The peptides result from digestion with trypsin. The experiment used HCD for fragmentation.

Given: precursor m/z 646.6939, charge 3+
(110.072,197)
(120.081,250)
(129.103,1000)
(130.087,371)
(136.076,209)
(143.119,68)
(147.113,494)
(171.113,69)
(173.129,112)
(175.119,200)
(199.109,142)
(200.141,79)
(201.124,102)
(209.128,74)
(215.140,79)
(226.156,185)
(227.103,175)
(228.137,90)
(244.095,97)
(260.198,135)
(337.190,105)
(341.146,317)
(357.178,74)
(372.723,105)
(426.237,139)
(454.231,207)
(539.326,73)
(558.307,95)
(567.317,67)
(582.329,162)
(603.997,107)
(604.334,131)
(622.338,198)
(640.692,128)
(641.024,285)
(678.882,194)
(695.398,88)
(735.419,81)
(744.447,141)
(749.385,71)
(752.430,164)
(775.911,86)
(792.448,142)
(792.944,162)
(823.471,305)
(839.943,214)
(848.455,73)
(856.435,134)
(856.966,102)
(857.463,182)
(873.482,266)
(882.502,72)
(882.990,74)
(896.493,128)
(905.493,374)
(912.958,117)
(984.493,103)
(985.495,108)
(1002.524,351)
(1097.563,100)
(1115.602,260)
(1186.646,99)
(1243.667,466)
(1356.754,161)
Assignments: 147.113 -> y_1; 260.198 -> y_2; 372.723 -> y_6^2; 873.482 -> y_7; 1002.524 -> y_8; 1115.602 -> y_9; 558.307 -> y_9^2; 1186.646 -> y_10; 1243.667 -> y_11; 622.338 -> y_11^2; 1356.754 -> y_12; 678.882 -> y_12^2; 735.419 -> y_13^2; 792.448 -> y_14^2; 856.966 -> y_15^2; 905.493 -> y_16^2; 603.997 -> y_16^3; 226.156 -> b_2; 582.329 -> b_5; 752.430 -> b_7; 823.471 -> b_8; 775.911 -> b_14^2; 839.943 -> b_15^2; 896.493 -> b_16^2; 129.103 -> y_1-18; 130.087 -> y_1-17; 985.495 -> y_8-17; 848.455 -> y_15-17^2; 209.128 -> b_2-17; 337.190 -> b_3-18; 640.692 -> p-18^3; 641.024 -> p-17^3; 143.119 -> internal LG-28; 171.113 -> internal LG; 199.109 -> internal PE-28; 200.141 -> internal NL-28; 227.103 -> internal PE; 228.137 -> internal NL; 244.095 -> internal EN; 341.146 -> internal PEN; 357.178 -> internal ENL; 454.231 -> internal PENL; 567.317 -> internal PENLL; 604.334 -> y_16^3 M+1; 792.944 -> y_14^2 M+1; 857.463 -> y_15^2 M+1
Top candidate: KPENLLGALEEAREQLK (secure, 99%)
Modified residues: none | Precursor error: +0.9 ppm | Share of listed intensity explained: 80% | Bond coverage: 14 of 16 | Measured neutral mass: 1937.060 Da